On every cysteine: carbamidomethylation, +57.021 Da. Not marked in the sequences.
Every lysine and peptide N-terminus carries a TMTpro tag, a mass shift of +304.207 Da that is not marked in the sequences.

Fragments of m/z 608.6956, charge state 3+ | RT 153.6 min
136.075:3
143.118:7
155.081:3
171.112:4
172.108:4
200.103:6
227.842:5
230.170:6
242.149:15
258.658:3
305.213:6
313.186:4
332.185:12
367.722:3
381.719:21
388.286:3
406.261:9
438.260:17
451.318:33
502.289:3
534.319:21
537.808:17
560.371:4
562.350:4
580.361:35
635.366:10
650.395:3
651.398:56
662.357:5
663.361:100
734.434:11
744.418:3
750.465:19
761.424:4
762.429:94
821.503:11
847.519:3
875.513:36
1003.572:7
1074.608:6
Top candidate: TQEVLQAVAEK
Reliability: 99%
Mods: only the fixed ones
Molecular formula: C68[13C]14H140N16[15N]4O25
Calculated monoisotopic mass: 1823.0650 Da
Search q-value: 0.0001
Protein: A-kinase anchor protein 12 (AKAP12, Q02952)
Residues: 1039-1049
Taxon: Homo sapiens
Identified fragments: y1 +K at 451.318, y2 +E at 580.361, y3 +A at 651.398, y4 +V at 750.465, y5 +A at 821.503, b1 +T at 406.261, b2 +Q at 534.319, b3 +E at 663.361, b4 +V at 762.429, b5 +L at 875.513, b6 +Q at 1003.572, b7 +A at 1074.608, y2-18 at 562.350, b4-18 at 744.418, a3 at 635.366, a4 at 734.434, a5 at 847.519, internal-AV-28 at 143.118, internal-AV at 171.112, internal-QA-28 at 172.108, internal-QA at 200.103, internal-LQ at 242.149, internal-LQA at 313.186, intact tag at 305.213

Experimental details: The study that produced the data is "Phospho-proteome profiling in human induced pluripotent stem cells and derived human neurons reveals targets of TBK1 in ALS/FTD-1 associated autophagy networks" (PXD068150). The biological material was derived from Homo sapiens. Conditions of this sample: method: TMTpro 18-plex, Orbitrap HCD MS2. For digestion, trypsin was used. Fragmentation | HCD.